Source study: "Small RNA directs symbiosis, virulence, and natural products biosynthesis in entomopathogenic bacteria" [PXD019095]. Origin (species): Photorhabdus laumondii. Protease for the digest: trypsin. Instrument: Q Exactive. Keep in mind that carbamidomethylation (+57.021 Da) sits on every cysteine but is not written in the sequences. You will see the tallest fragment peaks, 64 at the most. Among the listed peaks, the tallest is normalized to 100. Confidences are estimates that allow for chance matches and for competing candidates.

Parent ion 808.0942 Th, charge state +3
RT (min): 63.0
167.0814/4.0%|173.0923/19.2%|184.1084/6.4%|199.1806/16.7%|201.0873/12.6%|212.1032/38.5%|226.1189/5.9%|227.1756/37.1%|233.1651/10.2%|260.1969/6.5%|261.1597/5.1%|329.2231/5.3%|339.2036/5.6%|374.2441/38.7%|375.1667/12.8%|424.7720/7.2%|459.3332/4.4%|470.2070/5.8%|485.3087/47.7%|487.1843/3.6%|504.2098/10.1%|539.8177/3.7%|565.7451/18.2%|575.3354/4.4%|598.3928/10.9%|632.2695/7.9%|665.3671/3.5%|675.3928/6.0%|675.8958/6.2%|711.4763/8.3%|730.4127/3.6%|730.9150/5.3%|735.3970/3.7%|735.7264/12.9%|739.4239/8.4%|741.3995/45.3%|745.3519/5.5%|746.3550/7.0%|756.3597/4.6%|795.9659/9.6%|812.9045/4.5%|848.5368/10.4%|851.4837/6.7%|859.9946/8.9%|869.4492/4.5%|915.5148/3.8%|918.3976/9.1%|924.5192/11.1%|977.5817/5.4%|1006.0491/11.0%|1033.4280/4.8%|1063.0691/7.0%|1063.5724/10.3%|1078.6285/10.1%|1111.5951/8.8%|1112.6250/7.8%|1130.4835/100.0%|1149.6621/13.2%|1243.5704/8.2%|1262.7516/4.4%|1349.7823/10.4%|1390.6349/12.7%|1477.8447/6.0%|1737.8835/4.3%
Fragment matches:
- 485.3087: y(4)
- 741.3995: y(19)+++
- 173.0923: a(2)
- 1149.6621: y(10)
- 375.1667: int PNY
- 201.0873: b(2)
- 924.5192: y(16)++
- 1006.0491: y(17)++
- 598.3928: y(5)
- 1349.7823: y(12)
- 848.5368: y(7)
- 1063.5724: y(18)++ M+1
- 1078.6285: y(9)
- 504.2098: int EPNY
- 795.9659: y(14)++
- 859.9946: y(15)++
- 1111.5951: y(19)++
- 739.4239: y(13)++
- 711.4763: y(6)
- 632.2695: int PNYEQ
- 424.7720: y(7)++
- 1063.0691: y(18)++
- 851.4837: y(15)-NH3++
- 260.1969: y(2)
- 675.8958: y(12)++ M+1
- 1477.8447: y(13)
- 675.3928: y(12)++
- 339.2036: int LPQ
- 745.3519: int PNYEQL
- 977.5817: y(8)
- 730.9150: y(13)-NH3++
- 1262.7516: y(11)
- 575.3354: y(10)++
- 915.5148: y(16)-H2O++
- 539.8177: y(9)++
- 730.4127: y(13)-H2O++
Potential peptides:
* AEPNYEQLQSLATEHLLPQLK | 99%
Mods: none
Elemental formula: C108H172N28O35
Intensity explained: 49%
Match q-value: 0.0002
Organism: Photorhabdus laumondii
Precursor neutral mass: 2421.261 Da